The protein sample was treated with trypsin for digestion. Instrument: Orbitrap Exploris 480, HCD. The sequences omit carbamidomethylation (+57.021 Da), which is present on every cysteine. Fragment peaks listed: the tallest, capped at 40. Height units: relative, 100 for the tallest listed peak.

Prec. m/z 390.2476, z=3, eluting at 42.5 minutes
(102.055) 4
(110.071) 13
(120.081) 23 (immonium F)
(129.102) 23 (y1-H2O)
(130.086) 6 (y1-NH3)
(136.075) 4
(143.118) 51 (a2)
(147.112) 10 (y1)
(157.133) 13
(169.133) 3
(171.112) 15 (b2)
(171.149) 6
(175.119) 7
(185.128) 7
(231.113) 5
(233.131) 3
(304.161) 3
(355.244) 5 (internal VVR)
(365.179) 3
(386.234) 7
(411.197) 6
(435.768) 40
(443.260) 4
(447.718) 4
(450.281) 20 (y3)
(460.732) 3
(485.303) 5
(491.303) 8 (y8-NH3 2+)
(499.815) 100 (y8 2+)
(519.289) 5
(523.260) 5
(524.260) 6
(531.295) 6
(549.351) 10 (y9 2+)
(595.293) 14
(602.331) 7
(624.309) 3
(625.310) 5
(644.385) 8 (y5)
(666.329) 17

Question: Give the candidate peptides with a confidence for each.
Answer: AVVVRPPFRK
Assignment confidence: 99%

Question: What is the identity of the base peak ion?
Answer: That's y8 2+ at m/z 499.815, in other words the last 8 residues (VVRPPFRK), charge 2+.

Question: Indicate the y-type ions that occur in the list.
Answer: y1, y3, y5, y8 and y9.

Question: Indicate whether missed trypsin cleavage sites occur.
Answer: Count: 1. Location: after R9.